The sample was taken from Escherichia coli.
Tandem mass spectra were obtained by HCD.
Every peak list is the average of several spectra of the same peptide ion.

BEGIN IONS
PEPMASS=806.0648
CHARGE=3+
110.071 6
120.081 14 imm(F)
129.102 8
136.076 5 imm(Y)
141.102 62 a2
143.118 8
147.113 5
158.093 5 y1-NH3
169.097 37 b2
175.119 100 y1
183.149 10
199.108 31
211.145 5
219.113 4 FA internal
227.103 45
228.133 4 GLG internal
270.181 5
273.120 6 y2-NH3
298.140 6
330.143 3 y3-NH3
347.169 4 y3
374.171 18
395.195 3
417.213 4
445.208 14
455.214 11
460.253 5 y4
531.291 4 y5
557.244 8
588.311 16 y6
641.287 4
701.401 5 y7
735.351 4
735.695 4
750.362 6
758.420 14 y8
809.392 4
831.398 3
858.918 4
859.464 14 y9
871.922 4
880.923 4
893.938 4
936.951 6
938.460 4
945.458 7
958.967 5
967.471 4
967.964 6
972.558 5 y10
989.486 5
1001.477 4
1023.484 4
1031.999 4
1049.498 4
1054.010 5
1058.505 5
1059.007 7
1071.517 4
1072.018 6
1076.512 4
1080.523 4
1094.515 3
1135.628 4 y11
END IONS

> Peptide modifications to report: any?
Yes. The peptide carries the following: a potassium ion in place of a proton on E4.

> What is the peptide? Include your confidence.
PAPEFAVTLSTEYLTGLGALGDR plus a potassium ion in place of a proton (+37.956 Da), site not determined
Probability correct: 99%
Next best: none

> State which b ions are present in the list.
b2.

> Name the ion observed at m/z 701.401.
Ion: y7. m/z: 701.401. Corresponds to the last 7 residues (LGALGDR), charge 1+.

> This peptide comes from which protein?
Chemotaxis protein CheW (cheW, P0A964), residues 118 to 140.

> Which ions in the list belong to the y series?
y1, y3, y4, y5, y6, y7, y8, y9, y10 and y11.